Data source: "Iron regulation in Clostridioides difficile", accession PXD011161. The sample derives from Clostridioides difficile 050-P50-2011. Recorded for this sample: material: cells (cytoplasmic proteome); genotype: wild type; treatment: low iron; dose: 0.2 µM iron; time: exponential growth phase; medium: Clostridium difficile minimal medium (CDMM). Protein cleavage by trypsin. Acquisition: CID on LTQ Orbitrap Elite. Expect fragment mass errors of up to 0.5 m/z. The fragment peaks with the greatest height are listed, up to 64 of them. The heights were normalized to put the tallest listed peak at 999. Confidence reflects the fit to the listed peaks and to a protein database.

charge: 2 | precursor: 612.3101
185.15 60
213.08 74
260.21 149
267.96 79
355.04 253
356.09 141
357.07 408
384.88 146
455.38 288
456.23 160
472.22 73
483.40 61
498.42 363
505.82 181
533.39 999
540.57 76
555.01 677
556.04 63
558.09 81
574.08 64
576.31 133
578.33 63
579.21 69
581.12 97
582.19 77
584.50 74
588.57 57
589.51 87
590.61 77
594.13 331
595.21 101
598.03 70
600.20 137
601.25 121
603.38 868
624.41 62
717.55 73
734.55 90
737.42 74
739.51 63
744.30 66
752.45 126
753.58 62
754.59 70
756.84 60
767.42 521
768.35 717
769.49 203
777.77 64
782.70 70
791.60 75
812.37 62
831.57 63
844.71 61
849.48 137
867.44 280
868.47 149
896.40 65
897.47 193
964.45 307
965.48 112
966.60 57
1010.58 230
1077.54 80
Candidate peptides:
  DLKDYVDDLK - confident, 99%
Intensity explained: 37%; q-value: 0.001; Order not shown by the fragments: V6-D7
Assignments: 260.21 is y(2), 589.51 is y(5), 752.45 is y(6), 867.44 is y(7), 498.42 is y(8)(2+), 555.01 is y(9)(2+), 357.07 is b(3), 849.48 is b(7), 964.45 is b(8), 1077.54 is b(9), 455.38 is b(4)-17, 603.38 is parent-18(2+), 753.58 is y(6) isotope, 868.47 is y(7) isotope, 965.48 is b(8) isotope